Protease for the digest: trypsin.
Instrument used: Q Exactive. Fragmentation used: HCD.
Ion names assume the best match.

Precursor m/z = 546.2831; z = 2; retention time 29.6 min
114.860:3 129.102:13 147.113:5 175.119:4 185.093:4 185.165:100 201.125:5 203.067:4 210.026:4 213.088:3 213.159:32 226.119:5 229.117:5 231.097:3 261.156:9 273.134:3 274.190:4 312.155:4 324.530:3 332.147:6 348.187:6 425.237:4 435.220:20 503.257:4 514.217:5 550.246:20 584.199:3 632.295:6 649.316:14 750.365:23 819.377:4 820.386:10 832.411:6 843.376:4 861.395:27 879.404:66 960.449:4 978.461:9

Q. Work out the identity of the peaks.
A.
- 185.17: a2+
- 879.40: y8+
- 213.16: b2+
- 861.40: y8-H2O+
- 750.37: y7+
- 435.22: y4+
- 550.25: y5+
- 649.32: y6+
- 129.10: y1-H2O+
- 261.16: y2+
- 632.30: y6-NH3+
- 348.19: y3+
- 147.11: y1+
- 229.12: internal-VE
- 201.13: internal-TV
- 425.24: b4-H2O+
- 203.07: internal-DS
- 213.09: internal-ET-H2O
- 231.10: internal-ET

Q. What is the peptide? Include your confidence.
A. LVETVDSSNK
Probability correct: 99%

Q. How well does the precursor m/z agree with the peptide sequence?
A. The calculated value is m/z 546.2826, and the resulting error is +0.9 ppm.